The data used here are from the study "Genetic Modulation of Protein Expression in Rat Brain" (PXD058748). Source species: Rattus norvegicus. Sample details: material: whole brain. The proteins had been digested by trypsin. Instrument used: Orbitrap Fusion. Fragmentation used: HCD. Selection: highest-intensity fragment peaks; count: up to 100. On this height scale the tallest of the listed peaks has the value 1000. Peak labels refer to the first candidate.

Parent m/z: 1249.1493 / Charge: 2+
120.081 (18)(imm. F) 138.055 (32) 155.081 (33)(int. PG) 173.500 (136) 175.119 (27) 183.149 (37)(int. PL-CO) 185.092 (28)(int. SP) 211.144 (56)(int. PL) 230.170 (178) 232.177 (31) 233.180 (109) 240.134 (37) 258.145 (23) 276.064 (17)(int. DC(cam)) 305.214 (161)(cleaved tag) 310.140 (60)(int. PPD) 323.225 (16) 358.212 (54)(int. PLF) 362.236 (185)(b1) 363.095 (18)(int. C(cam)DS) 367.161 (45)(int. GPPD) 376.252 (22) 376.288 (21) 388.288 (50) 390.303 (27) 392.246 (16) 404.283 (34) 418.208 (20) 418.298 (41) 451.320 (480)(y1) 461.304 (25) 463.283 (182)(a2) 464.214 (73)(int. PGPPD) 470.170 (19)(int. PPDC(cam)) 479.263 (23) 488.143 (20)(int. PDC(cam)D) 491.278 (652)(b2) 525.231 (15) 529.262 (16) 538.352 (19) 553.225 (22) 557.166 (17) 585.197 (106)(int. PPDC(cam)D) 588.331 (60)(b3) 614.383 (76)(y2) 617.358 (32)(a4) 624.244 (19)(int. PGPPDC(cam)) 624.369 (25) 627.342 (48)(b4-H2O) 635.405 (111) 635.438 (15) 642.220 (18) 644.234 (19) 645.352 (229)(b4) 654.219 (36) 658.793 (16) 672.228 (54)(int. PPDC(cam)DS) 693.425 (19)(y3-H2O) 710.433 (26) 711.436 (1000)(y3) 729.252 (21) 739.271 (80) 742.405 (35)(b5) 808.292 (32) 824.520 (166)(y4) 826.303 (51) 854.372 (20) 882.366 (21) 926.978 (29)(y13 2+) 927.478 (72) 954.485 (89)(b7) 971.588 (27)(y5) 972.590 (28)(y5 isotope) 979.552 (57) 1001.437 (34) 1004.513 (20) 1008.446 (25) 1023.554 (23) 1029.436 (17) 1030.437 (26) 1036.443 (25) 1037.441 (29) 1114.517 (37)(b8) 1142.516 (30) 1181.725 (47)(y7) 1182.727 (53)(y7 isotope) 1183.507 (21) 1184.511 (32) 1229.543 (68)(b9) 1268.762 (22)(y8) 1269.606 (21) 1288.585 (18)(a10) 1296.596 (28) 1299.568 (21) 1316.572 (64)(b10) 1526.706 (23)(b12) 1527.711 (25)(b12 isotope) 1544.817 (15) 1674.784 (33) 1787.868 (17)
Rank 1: (tmtpro)-GEPGPPDC(cam)DSPLFLPYK(tmtpro)
Probability: 99%
Molecular formula: C102[13C]14H175N21[15N]4O33S
Calculated mass: 2496.2856 Da
Precursor mass error: -0.6 ppm
Bonds covered: 14 of 16
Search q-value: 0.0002
Protein's organism: Rattus norvegicus
Order taken from the database: P6-D7, P11-L12